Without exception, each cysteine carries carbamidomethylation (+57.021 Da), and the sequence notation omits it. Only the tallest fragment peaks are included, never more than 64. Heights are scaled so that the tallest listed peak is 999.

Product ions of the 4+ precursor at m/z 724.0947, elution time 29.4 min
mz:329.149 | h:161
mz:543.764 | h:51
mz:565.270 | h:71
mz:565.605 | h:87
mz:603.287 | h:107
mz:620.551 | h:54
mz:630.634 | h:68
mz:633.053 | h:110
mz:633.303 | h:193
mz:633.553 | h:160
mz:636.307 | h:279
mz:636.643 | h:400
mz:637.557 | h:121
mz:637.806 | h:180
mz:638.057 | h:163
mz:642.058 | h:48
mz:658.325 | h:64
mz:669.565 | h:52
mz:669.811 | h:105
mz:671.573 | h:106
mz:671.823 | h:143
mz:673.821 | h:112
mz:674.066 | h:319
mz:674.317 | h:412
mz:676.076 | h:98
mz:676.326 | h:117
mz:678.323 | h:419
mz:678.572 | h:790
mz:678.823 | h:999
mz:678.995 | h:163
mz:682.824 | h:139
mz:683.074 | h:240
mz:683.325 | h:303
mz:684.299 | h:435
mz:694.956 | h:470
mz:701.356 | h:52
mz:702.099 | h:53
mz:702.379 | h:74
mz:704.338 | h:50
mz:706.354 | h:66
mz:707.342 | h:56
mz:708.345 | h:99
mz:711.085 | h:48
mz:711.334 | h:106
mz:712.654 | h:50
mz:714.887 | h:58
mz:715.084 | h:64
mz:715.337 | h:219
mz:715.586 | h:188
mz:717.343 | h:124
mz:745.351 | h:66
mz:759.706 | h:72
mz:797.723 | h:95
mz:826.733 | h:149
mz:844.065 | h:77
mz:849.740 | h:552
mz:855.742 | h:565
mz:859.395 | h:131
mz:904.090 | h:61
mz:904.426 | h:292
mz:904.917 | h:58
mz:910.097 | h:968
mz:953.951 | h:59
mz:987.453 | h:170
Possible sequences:
1. RGRM[+15.9949]STKEVDEQM[+15.9949]LNVQNKNSSYF: highly likely, 90%
Modifications: oxidation on M4 and oxidation on M13; Chemical formula: C119H193N37O43S2; Calculated mass: 2892.3494 Da; Precursor mass error: +0.1 ppm; Matched intensity: 33%; Protein match: Tubulin beta-1/beta-2 chain (TUBB1, P04690); Taxon: Chlamydomonas reinhardtii; Precursor neutral mass: 2892.350 Da
Assignments: y2+ at 329.149, y9++ at 543.764, b14+++ at 565.270, b14+++ isotope at 565.605, b15+++ at 603.287, b16+++ at 636.307, b16+++ isotope at 636.643, b17+++ at 678.995, b12-H2O++ at 708.345, b12++ at 717.343, y6+ at 745.351, b19+++ at 759.706, b20+++ at 797.723, b21+++ at 826.733, b22+++ at 855.742, y7+ at 859.395, b15++ at 904.426, b23+++ at 910.097, b16++ at 953.951, y8+ at 987.453

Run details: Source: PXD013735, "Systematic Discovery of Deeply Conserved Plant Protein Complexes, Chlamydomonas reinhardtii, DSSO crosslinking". Biological source: Chlamydomonas reinhardtii. Co-fractionation and crosslinking mass spectrometry to discover conserved protein complexes in Chlamydomonas reinhardtii. A native cell extract was separated by size exclusion chromatography. Each fraction was crosslinked with DSSO and digested with trypsin or chymotrypsin, and each digest was run twice. Experimental condition: run type: fraction series; strain: UTEX 90; material: whole-cell native extract; treatment: DSSO crosslinking (0.5 mM, 1 hour); extract: size exclusion chromatography fraction of native extract; fraction: SEC fraction 16. The protease used was chymotrypsin. Measured on Orbitrap Fusion Lumos (CID).